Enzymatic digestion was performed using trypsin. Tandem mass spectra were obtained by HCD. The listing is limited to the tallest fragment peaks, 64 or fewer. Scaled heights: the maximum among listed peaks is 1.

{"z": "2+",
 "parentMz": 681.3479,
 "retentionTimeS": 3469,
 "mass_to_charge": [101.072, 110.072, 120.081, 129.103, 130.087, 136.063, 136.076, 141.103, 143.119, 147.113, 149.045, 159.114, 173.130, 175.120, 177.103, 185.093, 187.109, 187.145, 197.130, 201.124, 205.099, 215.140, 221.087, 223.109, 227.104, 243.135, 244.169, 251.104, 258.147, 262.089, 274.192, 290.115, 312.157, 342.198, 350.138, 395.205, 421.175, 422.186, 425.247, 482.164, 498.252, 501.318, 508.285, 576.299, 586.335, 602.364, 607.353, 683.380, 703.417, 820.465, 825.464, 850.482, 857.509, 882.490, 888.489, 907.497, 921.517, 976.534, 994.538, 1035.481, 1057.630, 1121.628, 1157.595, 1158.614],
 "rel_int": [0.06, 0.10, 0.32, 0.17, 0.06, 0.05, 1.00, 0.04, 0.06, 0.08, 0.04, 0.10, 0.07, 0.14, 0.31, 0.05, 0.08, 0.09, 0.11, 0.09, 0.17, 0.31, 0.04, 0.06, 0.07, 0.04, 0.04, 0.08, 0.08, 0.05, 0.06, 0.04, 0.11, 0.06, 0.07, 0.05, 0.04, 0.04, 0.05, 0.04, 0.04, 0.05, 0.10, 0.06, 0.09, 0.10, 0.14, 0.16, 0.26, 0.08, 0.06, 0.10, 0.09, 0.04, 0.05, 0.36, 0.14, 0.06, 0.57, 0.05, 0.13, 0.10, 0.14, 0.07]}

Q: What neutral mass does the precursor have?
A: By the relation M = (m/z − 1.00728) × 2, M is 1360.681 Da.

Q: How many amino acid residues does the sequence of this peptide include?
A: Residue count: 12.

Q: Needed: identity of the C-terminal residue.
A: Arginine (R)

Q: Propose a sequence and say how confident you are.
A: GFYSGFTTNLVR
Conf.: confident

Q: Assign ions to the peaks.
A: 120.081 is imm F; 136.076 is imm Y; 175.120 is y1; 177.103 is a2; 205.099 is b2; 223.109 is int(YS-CO); 251.104 is int(YS); 274.192 is y2; 501.318 is y4; 602.364 is y5; 703.417 is y6; 850.482 is y7; 907.497 is y8; 976.534 is y9-H2O; 994.538 is y9; 1157.595 is y10

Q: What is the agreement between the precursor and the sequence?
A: The m/z calculates to 681.3461, so the error is +2.7 ppm.

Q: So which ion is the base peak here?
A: You are looking at imm Y at m/z 136.076, which corresponds to the immonium ion of tyrosine.

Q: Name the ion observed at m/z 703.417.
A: The ion y6 accounts for m/z 703.417: the last 6 residues (TTNLVR), charge 1+.

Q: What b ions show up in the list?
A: b2.